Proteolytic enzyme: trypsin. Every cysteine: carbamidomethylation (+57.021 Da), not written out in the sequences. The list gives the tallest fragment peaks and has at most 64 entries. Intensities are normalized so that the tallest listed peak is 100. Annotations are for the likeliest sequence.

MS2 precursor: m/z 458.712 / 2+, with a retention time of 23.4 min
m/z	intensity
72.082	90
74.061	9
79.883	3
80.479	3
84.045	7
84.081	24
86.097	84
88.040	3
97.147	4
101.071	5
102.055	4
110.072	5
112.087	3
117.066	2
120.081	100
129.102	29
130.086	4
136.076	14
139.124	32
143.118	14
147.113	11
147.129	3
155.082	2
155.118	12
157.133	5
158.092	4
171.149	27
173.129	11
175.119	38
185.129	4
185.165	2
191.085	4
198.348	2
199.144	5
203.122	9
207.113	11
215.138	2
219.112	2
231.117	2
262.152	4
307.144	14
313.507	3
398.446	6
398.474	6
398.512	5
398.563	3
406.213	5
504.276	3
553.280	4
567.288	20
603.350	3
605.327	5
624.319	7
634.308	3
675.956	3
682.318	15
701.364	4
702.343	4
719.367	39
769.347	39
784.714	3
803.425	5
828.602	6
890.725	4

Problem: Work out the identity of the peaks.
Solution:
mz,ion
175.119,y1 +R
567.288,y4 +YQT
682.318,y5 +D
769.347,y6 +S
158.092,y1-NH3
207.113,a2
74.061,immonium T
84.045,immonium Q-NH3
88.040,immonium D
101.071,immonium Q
112.087,immonium R-NH3
120.081,immonium F
136.076,immonium Y

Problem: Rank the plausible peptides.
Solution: FSDYQTR (0.95)

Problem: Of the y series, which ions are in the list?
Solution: y1, y4, y5 and y6.

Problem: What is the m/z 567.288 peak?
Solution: Peak at m/z 567.288, assigned y4: the last 4 residues (YQTR), charge 1+.

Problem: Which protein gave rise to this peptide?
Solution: Putative talin (G4V654), residues 2072 to 2078 (shared; other genes: 2).